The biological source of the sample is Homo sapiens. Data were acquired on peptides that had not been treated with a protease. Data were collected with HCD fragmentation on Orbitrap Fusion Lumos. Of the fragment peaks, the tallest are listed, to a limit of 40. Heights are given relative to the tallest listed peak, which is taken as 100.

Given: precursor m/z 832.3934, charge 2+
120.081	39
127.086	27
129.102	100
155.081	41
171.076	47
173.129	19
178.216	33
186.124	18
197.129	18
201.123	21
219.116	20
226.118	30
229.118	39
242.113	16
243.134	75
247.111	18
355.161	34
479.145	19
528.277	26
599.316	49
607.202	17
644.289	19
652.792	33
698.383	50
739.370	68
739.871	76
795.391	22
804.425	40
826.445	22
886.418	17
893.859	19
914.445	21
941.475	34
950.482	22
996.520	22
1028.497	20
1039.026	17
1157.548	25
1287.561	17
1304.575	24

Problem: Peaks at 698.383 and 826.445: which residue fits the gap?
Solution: A residue mass of 128.059, that of glutamine (Q), matches the observed gap of 128.062.

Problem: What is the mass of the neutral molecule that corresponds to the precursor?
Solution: Take the m/z, subtract 1.00728, multiply what remains by 2, and you get 1662.772 Da.

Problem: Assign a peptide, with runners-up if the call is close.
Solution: {"VNKADAVQDSEM(+15.99)VEL": "confident"}

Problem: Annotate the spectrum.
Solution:
186.124	a2
243.134	y2-H2O
479.145	int DSEM(+15.99)
528.277	b5
599.316	b6
644.289	b12-NH3(2+)
652.792	b12(2+)
698.383	b7
826.445	b8
941.475	b9
1028.497	b10
1157.548	b11
1287.561	b12-NH3
1304.575	b12

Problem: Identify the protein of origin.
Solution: Elongation factor Tu, mitochondrial (TUFM, P49411), residues 183 to 197.

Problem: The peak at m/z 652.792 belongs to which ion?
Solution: m/z 652.792: b12(2+), the first 12 residues (VNKADAVQDSEM), charge 2+.